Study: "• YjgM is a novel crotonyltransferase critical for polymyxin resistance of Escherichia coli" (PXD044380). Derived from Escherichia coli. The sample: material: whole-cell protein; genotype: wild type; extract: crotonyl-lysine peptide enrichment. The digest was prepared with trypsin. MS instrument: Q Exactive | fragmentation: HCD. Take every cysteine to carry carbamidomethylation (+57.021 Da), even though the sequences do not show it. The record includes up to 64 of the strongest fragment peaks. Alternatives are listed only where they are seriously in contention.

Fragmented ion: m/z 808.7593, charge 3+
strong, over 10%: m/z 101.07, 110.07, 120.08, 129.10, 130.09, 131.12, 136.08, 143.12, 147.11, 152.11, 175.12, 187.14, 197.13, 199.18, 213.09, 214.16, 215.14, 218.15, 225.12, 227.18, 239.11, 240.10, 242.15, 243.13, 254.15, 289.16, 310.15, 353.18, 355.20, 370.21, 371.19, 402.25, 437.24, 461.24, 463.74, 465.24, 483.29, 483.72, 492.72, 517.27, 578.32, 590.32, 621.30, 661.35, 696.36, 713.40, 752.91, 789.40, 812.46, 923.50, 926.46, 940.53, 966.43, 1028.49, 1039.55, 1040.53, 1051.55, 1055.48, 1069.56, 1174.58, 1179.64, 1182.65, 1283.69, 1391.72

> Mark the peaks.
mz,ion
175.12,y1 +R
289.16,y2 +N
402.25,y3 +I
517.27,y4 +D
713.40,y5 +K(cr)
812.46,y6 +V
940.53,y7 +Q
1069.56,y8 +E
1182.65,y9 +I
1283.69,y10 +T
242.15,b2 +LQ
370.21,b3 +Q
483.29,b4 +I
1028.49,b9
696.36,y5-NH3
923.50,y7-NH3
1051.55,y8-H2O
225.12,b2-NH3
353.18,b3-NH3
214.16,a2
187.14,internal LT-CO
197.13,internal LT-H2O
215.14,internal LT
243.13,internal IE
371.19,internal QIE
101.07,Imm-Q

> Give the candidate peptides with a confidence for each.
LQQIEEETGLTIEQVK(cr)DINR
Match probability: 99%
Also possible: none found

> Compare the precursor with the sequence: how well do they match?
The theoretical value, m/z 808.7587, yields a relative error of +0.7 ppm.